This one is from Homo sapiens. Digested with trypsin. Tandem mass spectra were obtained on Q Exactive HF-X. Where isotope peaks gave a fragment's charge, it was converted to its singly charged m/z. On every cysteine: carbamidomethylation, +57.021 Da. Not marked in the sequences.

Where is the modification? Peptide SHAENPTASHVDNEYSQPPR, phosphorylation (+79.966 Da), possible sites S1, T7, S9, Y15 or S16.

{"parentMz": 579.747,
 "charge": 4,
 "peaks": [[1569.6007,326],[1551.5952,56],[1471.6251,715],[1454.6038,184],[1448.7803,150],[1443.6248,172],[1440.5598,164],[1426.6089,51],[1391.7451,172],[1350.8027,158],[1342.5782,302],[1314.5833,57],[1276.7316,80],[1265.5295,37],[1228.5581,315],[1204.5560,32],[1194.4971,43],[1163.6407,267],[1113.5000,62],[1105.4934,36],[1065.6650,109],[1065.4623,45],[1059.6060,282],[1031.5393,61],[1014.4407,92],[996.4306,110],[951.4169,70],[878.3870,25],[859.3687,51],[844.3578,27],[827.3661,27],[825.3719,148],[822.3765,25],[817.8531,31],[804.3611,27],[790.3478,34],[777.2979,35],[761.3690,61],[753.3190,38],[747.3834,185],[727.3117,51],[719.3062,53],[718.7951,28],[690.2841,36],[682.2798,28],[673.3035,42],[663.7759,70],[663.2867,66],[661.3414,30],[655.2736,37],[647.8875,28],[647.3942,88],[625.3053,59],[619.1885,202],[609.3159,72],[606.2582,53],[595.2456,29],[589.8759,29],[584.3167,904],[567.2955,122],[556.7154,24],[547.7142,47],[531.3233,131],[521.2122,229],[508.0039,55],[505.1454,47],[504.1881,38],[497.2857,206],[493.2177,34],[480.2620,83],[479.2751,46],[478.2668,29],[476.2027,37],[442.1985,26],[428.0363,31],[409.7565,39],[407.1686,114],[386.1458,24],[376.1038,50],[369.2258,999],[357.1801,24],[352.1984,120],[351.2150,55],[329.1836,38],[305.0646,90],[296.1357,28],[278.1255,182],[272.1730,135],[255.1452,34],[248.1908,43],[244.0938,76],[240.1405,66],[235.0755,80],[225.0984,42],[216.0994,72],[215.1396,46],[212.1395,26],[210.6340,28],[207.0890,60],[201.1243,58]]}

The site turns out to be S1: S[Phospho]HAENPTASHVDNEYSQPPR. Ion evidence (b2 at 305.0646, b3 at 376.1038 and b5 at 619.1885) fits S1, not T7. S1 accounts for b2 at 305.0646, b3 at 376.1038 and b5 at 619.1885, which S9 cannot do. The observation of b5 at 619.1885, y6 at 747.3834 and b14 at 1569.6007 is consistent with S1 and inconsistent with Y15.

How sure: almost certain, 99%
Assigned peaks: [(207.0890, "b2-H3PO4"), (216.0994, "int(SQ)"), (225.0984, "int(SH)"), (244.0938, "int(EN)"), (255.1452, "y2-NH3"), (272.1730, "y2"), (278.1255, "b3-H3PO4"), (296.1357, "int(ASH)"), (305.0646, "b2"), (351.2150, "y3-H2O"), (352.1984, "y3-NH3"), (357.1801, "int(PTAS)"), (369.2258, "y3"), (376.1038, "b3"), (407.1686, "b4-H3PO4"), (479.2751, "y4-H2O"), (480.2620, "y4-NH3"), (497.2857, "y4"), (505.1454, "b4"), (521.2122, "b5-H3PO4"), (547.7142, "b10-H2O²⁺"), (556.7154, "b10²⁺"), (567.2955, "y5-NH3"), (584.3167, "y5"), (619.1885, "b5"), (682.2798, "b18³⁺"), (719.3062, "b7-H3PO4"), (747.3834, "y6"), (790.3478, "b8-H3PO4"), (817.8531, "b15-H3PO4²⁺"), (1014.4407, "b10-H3PO4"), (1105.4934, "y9"), (1204.5560, "y10"), (1342.5782, "b13-H3PO4"), (1440.5598, "b13"), (1471.6251, "b14-H3PO4"), (1551.5952, "b14-H2O"), (1569.6007, "b14")]